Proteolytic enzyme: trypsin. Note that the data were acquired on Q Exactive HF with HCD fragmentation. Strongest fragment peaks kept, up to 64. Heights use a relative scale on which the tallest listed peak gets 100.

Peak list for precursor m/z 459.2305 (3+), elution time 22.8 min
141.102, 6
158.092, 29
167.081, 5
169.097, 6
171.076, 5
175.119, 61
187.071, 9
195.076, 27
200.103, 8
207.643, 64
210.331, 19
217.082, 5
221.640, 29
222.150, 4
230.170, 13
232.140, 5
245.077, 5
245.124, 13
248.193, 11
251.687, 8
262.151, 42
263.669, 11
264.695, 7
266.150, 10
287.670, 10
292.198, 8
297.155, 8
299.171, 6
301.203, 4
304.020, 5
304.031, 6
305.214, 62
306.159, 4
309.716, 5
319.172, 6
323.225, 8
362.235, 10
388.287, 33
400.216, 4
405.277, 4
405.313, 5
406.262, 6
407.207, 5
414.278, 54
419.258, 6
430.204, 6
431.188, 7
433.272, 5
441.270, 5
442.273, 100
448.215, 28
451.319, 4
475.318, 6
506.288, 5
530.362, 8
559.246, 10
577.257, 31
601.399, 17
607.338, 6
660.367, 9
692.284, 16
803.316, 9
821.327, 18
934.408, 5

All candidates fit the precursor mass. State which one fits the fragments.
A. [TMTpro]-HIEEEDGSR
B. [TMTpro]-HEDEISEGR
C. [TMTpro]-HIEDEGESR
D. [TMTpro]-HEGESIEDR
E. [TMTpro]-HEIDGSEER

Answer: C

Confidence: secure, 99%
Matched peaks: y1 (175.119) | y2 (262.151) | y4 (448.215) | y5 (577.257) | y6 (692.284) | y7 (821.327) | y8 (934.408) | b1 (442.273) | b1^2 (221.640) | b4^2 (400.216) | y1-17 (158.092) | y2-17 (245.124) | y4-18 (430.204) | y4-17 (431.188) | y5-18 (559.246) | y7-18 (803.316) | a1 (414.278) | int. EG (187.071) | int. ES (217.082) | int. ED (245.077) | tag ion (305.214)